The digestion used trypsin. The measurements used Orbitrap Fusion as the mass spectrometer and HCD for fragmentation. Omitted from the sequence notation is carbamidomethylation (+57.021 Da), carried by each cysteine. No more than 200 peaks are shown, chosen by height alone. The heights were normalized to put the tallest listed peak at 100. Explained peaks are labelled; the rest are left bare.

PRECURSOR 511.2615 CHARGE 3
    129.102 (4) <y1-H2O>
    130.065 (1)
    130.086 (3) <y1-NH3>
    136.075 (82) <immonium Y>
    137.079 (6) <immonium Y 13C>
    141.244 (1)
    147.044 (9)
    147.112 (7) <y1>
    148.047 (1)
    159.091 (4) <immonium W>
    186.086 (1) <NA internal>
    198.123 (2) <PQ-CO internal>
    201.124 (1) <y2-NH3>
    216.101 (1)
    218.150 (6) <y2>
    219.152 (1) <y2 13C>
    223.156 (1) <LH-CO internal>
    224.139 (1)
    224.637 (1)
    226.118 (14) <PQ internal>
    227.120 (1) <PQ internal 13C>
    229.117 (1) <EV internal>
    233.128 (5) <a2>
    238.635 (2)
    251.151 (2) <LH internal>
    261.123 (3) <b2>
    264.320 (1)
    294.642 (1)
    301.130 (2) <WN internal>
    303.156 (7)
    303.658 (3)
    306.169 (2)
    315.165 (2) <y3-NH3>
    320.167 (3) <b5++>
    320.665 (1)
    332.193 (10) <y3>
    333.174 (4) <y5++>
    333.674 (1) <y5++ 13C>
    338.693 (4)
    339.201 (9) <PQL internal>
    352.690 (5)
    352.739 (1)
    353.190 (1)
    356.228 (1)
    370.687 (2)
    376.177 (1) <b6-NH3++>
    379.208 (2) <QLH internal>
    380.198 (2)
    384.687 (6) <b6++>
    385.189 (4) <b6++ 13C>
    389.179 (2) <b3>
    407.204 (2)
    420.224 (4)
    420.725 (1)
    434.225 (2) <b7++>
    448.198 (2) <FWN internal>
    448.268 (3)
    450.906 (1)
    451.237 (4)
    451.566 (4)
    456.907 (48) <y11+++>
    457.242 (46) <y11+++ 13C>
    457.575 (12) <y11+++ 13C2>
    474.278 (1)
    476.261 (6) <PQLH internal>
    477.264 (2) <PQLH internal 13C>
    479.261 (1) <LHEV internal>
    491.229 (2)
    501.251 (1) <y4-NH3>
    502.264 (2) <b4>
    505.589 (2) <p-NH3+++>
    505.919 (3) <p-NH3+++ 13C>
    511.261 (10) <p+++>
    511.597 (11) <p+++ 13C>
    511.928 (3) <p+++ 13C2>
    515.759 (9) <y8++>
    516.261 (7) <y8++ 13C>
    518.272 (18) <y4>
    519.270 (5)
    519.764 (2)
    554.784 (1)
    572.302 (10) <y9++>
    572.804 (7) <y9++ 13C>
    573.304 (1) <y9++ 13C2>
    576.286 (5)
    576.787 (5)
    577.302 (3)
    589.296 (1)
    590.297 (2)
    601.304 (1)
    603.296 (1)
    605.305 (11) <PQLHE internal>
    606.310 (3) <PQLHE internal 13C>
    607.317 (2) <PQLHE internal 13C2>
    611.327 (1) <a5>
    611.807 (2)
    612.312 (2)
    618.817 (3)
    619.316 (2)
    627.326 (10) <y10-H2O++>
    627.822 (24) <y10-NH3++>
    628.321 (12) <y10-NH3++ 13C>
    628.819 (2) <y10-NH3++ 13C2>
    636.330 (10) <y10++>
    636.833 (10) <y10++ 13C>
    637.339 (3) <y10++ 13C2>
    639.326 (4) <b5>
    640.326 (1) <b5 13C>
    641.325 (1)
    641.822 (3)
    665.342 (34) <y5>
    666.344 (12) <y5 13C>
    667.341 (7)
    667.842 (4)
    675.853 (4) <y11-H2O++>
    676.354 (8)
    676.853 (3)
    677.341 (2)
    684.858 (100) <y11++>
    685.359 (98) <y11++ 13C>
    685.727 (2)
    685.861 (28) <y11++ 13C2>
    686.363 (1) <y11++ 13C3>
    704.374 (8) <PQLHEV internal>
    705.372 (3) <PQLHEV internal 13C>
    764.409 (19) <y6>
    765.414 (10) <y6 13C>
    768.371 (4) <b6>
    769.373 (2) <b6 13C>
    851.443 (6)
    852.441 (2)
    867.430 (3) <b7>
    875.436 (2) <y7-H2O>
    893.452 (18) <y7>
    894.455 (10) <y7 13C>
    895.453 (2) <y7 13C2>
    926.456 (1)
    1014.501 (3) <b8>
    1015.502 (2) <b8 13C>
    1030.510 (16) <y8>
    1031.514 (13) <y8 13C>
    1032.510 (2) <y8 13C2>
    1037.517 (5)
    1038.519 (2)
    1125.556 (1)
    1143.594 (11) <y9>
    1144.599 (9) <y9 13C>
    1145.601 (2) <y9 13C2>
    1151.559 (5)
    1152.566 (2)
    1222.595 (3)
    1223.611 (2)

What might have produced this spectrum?
YPQLHEVFWNAK [0.99]